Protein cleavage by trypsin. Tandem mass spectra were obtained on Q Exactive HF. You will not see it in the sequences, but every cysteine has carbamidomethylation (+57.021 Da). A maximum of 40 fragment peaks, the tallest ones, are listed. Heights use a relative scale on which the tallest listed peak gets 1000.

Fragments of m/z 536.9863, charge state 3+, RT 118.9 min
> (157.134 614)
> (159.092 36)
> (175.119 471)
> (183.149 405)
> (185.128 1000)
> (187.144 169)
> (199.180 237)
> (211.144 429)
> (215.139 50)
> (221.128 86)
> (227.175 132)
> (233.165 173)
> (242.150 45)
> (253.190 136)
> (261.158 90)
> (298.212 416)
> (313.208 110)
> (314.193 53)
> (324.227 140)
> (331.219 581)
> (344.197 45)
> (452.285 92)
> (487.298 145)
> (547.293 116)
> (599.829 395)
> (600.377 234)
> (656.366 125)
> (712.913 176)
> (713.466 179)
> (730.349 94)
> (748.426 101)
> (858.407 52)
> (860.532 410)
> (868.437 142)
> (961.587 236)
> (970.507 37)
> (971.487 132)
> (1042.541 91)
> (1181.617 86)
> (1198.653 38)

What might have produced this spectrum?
{"IALLPLLQAETDRR": "confident"}

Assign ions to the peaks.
[(175.12, "y(1)"), (331.22, "y(2)"), (547.29, "y(4)"), (1198.65, "y(10)"), (599.83, "y(10)²⁺"), (656.37, "y(11)²⁺"), (712.91, "y(12)²⁺"), (748.43, "y(13)²⁺"), (185.13, "b(2)"), (298.21, "b(3)"), (313.21, "y(2)-H2O"), (314.19, "y(2)-NH3"), (730.35, "y(6)-NH3"), (858.41, "y(7)-NH3"), (970.51, "y(8)-H2O"), (971.49, "y(8)-NH3"), (1181.62, "y(10)-NH3"), (157.13, "a(2)"), (183.15, "int(LP-CO)"), (199.18, "int(LL-CO)"), (211.14, "int(LP)"), (227.18, "int(LL)"), (242.15, "int(LQ)"), (324.23, "int(LLP)"), (452.29, "int(PLLQ)")]